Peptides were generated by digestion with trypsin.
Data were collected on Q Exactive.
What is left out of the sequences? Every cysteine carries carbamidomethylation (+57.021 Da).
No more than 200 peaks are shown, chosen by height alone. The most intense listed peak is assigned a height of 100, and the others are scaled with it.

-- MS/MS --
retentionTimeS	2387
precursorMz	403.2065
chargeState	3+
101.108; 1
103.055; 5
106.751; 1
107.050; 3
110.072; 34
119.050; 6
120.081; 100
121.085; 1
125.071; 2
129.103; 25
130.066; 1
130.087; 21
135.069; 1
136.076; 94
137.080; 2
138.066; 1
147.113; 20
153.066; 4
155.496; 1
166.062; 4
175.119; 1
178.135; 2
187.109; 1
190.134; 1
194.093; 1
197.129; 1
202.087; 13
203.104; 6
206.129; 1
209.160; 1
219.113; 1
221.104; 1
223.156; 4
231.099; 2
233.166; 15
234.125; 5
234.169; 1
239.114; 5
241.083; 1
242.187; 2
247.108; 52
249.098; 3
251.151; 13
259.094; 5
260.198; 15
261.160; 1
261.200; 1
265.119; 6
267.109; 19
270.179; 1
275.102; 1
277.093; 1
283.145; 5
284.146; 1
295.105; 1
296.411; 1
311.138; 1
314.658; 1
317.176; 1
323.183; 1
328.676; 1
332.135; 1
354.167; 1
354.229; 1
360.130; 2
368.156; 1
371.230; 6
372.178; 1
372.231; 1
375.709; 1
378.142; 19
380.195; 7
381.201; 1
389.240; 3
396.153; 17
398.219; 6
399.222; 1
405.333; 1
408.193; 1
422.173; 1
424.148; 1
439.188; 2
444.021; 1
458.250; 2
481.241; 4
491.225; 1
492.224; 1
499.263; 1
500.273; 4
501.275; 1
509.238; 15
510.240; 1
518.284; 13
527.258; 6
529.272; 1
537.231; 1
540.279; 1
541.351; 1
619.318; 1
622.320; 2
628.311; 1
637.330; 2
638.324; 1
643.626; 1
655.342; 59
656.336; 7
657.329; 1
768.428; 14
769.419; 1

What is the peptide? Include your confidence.
- EYFLHEELK	confident

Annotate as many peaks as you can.
immonium F 120.081
immonium Y 136.076
y5 655.342
immonium H 110.072
y1-H2O 129.103
y1-NH3 130.087
y1 147.113
int HEE-H2O 378.142
int HE 267.109
int HEE 396.153
int LHEE 509.238
int FL-CO 233.166
y2 260.198
y6 768.428
y4 518.284
int LH 251.151
int LHE 380.195
int FLH 398.219
a2 265.119
y3-H2O 371.230
int EE 259.094
int YF-CO 283.145
int HE-CO 239.114
y4-H2O 500.273
int LH-CO 223.156
int HE-H2O 249.098
y3 389.240
y2-H2O 242.187
int EE-CO 231.099
y5-H2O 637.330
immonium Y M+1 137.080
y7++ 458.250
int EE-H2O 241.083
int EEL 372.178
int FL 261.160
b2-H2O 275.102
int FL-CO M+1 234.169
int YF 311.138
int LHEE M+1 510.240
immonium K 101.108
y2 M+1 261.200
int LHE M+1 381.201
int EEL-H2O 354.167
immonium F M+1 121.085
int FLH M+1 399.222
y6-H2O++ 375.709
b3-H2O 422.173
y4-H2O M+1 501.275
y3-H2O M+1 372.231
int YF-CO M+1 284.146

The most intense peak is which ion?
The ion at m/z 120.081 is immonium F, corresponding to the immonium ion of phenylalanine.

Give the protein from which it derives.
Lon protease (lon, A0AA87NS96, Treponema medium), residues 258 to 266.